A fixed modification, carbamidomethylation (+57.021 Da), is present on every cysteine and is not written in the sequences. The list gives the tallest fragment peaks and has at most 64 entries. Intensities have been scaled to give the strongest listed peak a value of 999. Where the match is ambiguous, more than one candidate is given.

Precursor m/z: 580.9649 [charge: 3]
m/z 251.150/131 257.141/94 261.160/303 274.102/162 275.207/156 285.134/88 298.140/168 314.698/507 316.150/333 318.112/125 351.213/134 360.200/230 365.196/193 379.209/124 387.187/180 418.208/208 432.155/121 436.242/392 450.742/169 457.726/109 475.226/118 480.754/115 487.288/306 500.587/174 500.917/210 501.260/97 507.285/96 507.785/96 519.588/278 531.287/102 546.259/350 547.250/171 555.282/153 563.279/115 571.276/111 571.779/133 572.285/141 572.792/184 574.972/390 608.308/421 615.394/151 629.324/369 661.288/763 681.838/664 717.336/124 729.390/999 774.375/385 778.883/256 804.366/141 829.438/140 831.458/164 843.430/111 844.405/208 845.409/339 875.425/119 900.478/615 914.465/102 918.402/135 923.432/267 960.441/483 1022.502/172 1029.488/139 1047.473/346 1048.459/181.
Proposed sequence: ALGHFASADGADTRPVR
Conf.: 0.90
Calculated mass: 1739.8703 Da; Precursor error: +1.5 ppm; Share of listed intensity explained: 22%; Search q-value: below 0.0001; Source protein: Protein nucleotidyltransferase YdiU (ydiU, Q1DDZ9); Residues: 372-388; Order taken from the database: A1-L2, S7-D9, G10-D12, T13-R17
Marked peaks:
mz,ion
314.698,y5²⁺
351.213,a4
379.209,b4
436.242,y8²⁺
500.587,y14³⁺
500.917,y14³⁺ iso1
519.588,y15³⁺
572.792,y11²⁺
608.308,y12²⁺
681.838,y13²⁺
778.883,y15²⁺
Probably co-isolated: MDANPTLGEGR (2+, m/z 580.77): b3 318.112, y4 418.208, b4 432.155, y5 531.287, y7 729.390, y8 843.430, y9 914.465

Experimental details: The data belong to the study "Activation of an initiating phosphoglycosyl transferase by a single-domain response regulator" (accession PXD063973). Organism of origin: Myxococcus xanthus DK 1622. Sample conditions: strain: DK1622 background; material: cells. Digestion of the proteins employed trypsin. Note that the data were acquired on Orbitrap Exploris 480 with HCD fragmentation.